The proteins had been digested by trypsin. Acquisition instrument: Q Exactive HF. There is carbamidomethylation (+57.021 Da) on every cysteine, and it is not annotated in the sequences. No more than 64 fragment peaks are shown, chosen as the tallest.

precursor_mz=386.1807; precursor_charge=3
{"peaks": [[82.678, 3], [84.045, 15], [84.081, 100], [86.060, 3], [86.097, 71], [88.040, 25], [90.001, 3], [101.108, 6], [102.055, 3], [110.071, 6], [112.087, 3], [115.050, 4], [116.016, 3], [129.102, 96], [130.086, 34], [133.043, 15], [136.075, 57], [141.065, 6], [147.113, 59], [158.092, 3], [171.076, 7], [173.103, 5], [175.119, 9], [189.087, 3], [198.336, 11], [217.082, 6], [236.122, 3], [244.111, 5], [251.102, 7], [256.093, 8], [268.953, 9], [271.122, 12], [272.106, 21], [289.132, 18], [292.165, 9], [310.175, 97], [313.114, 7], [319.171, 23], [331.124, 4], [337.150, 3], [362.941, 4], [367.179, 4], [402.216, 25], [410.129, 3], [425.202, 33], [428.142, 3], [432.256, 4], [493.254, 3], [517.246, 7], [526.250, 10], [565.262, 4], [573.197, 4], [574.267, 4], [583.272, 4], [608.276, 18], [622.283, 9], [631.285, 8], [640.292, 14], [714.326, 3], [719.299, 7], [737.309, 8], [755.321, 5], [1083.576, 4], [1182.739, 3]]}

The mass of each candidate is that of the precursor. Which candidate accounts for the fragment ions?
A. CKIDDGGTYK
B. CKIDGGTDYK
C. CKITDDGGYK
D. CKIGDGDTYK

B - CKIDGGTDYK.

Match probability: 99%
Identified fragments:
84.081: imm. K-NH3
86.097: imm. L/I
88.040: imm. D
101.108: imm. K
115.050: internal-GG
129.102: y1-H2O
130.086: y1-NH3
133.043: a1
136.075: imm. Y
147.113: y1
189.087: internal-TD-CO
217.082: internal-TD
271.122: b2-H2O
272.106: b2-NH3
289.132: b2
292.165: y2-H2O
310.175: y2
331.124: internal-DGGT
402.216: b3
425.202: y3
517.246: b4
526.250: y4
565.262: y5-H2O
574.267: b5
583.272: y5
622.283: y6-H2O
631.285: b6
640.292: y6
714.326: b7-H2O
737.309: y7-H2O
755.321: y7